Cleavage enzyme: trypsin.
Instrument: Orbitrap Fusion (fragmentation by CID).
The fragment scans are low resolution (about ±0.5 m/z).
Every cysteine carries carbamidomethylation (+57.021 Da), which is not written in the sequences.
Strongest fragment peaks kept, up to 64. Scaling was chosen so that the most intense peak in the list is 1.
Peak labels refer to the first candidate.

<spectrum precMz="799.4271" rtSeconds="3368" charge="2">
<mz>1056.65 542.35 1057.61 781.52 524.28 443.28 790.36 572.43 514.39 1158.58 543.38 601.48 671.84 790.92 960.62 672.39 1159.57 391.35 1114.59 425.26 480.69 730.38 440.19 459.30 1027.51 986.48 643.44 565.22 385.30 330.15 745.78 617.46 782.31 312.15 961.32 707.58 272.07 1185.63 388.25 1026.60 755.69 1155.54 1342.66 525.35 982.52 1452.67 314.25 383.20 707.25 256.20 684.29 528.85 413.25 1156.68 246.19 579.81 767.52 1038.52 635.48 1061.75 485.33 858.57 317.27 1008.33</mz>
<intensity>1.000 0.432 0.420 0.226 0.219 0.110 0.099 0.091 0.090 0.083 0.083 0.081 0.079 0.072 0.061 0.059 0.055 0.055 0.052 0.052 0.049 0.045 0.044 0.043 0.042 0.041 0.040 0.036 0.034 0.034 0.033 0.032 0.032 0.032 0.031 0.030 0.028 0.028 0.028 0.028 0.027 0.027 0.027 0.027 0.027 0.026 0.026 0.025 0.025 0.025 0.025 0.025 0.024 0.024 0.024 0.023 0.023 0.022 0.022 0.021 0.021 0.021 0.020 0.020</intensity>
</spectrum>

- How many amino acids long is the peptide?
  Length: 15 residues.

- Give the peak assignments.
  572.43 y5 | 643.44 y6 +A | 730.38 y7 +S | 1056.65 y10 +PQT | 528.85 y10^2 | 1155.54 y11 +V | 330.15 b3 +VET | 443.28 b4 +L | 542.35 b5 +V | 767.52 b7 +PQ | 1026.60 b10 +TSA | 1038.52 y10-H2O | 312.15 b3-H2O | 425.26 b4-H2O | 524.28 b5-H2O | 514.39 a5 | 790.36 precursor-H2O^2 | 543.38 b5 M+1 | 1057.61 y10 M+1 | 1156.68 y11 M+1

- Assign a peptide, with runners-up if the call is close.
  VETLVPQTSAPQATR
Confidence: very high, 99%

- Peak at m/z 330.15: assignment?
  The annotation at m/z 330.15 is b3, which stands for the first 3 residues (VET), charge 1+.

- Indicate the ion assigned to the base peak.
  m/z: 1056.65 | Ion: y10 | Description: the last 10 residues (PQTSAPQATR), charge 1+

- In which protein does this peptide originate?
  POTRA domain-containing protein (AB1Y20_016322, A0AB34ICD8), residues 118 to 132.

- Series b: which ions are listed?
  b3, b4, b5, b7 and b10.